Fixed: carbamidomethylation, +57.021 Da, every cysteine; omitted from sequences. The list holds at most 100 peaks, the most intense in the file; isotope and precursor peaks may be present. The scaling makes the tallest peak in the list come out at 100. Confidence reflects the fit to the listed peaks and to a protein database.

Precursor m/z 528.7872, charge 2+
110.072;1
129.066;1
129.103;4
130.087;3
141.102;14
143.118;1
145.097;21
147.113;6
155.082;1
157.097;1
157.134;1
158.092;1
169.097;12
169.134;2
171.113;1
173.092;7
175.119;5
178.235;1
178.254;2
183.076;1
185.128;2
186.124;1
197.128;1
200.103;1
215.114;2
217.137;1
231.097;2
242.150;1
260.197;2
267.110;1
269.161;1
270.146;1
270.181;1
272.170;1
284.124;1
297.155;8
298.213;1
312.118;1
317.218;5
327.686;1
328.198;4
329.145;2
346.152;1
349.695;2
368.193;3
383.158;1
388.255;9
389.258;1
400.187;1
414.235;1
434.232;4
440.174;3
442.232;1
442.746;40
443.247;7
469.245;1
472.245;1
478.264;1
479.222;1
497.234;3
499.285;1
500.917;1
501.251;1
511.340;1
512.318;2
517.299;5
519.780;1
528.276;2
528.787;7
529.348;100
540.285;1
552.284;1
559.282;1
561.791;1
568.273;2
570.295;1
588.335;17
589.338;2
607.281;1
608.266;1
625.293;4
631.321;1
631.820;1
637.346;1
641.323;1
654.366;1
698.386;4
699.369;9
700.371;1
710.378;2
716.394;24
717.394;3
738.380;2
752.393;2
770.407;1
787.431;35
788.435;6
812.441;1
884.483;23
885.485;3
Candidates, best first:
  TAPAQAEAGIK, 99%
Calculated monoisotopic mass: 1055.5611 Da; Share of listed intensity explained: 64%; Backbone bonds with an ion: 10 of 10; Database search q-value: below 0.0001; Neutral mass: 1055.560 Da; Order not fixed by the main ion series: none
Annotation: 129.066 internal AG, 129.103 y1-H2O, 130.087 y1-NH3, 141.102 internal AP-CO, 143.118 internal GI-CO, 145.097 a2, 147.113 y1, 155.082 b2-H2O, 169.097 internal AP, 171.113 internal GI, 173.092 b2, 200.103 internal AQ, 242.150 a3, 260.197 y2, 270.146 b3, 297.155 internal PAQ, 317.218 y3, 329.145 internal QAE, 349.695 y7-H2O 2+, 368.193 internal APAQ, 388.255 y4, 389.258 y4 isotope, 434.232 y9-NH3 2+, 442.746 y9 2+, 443.247 y9 2+ isotope, 469.245 b5, 478.264 y10 2+, 497.234 internal PAQAE, 499.285 y5-H2O, 517.299 y5, 519.780 p-H2O 2+, 528.787 p 2+, 568.273 internal PAQAEA, 588.335 y6, 589.338 y6 isotope, 698.386 y7-H2O, 699.369 y7-NH3, 700.371 y7-NH3 isotope, 716.394 y7, 717.394 y7 isotope, 770.407 y8-NH3, 787.431 y8, 788.435 y8 isotope, 884.483 y9, 885.485 y9 isotope

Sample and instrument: The sample originates from Moorella thermoacetica ATCC 39073. Recorded for this sample: strain: ATCC 39073. Cleavage enzyme: trypsin. Fragment spectra were generated by HCD and measured on Orbitrap Fusion Lumos.